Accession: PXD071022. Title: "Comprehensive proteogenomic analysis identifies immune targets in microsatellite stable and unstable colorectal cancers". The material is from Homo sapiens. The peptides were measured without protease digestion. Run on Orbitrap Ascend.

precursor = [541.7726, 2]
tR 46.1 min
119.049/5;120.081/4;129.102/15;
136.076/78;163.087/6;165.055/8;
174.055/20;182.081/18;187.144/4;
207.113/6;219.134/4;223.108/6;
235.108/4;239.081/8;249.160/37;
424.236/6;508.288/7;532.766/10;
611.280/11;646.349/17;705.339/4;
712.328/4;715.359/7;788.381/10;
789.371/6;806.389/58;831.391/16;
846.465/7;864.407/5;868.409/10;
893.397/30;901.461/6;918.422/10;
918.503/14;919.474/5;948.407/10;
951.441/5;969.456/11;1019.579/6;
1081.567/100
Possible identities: {"YLTDKENSL": "very strong, 99%"}
Molecular formula: C47H75N11O18; Monoisotopic mass: 1081.5292 Da; Matched intensity: 38%; Bond coverage: 5 of 8; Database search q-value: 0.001; Protein: NXPE family member 1 (NXPE1, Q8N323); Protein positions: 267-275; Organism: Homo sapiens; Observed mass: 1081.531 Da
What each peak is: 219.134 y(2)+; 705.339 y(6)+; 806.389 y(7)+; 919.474 y(8)+; 864.407 b(7)+; 951.441 b(8)+; 788.381 y(7)-H2O+; 789.371 y(7)-NH3+; 901.461 y(8)-H2O+; 249.160 a(2)+; 532.766 precursor-H2O++; 136.076 Imm-Y